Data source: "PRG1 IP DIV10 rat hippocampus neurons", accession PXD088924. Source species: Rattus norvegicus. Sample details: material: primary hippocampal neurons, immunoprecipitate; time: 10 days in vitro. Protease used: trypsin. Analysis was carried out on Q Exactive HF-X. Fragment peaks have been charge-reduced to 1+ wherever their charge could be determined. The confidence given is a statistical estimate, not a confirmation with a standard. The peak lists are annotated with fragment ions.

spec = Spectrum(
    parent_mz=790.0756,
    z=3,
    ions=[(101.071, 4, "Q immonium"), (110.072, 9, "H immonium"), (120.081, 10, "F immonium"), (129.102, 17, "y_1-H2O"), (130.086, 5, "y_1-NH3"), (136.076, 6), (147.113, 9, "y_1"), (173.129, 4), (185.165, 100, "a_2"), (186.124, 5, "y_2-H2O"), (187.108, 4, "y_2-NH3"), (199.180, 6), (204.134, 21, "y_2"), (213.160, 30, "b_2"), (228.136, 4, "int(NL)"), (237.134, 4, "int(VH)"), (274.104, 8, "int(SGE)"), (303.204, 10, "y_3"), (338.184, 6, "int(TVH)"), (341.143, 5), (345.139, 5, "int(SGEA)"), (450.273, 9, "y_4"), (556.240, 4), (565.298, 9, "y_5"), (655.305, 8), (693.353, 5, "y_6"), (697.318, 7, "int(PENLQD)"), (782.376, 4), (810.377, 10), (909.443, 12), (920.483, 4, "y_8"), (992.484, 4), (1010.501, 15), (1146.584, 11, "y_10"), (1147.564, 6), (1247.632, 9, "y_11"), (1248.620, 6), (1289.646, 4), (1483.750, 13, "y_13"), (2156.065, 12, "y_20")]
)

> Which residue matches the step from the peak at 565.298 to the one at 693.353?
Gap 128.055: glutamine (Q), residue mass 128.059.

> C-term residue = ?
Lysine, written K.

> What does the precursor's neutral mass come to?
2367.205 Da, which is the difference m/z − 1.00728 multiplied by 3.

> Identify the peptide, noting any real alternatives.
IVSGEAQTVHVTPENLQDFVGK
Assignment confidence: 99%
Other candidates: none found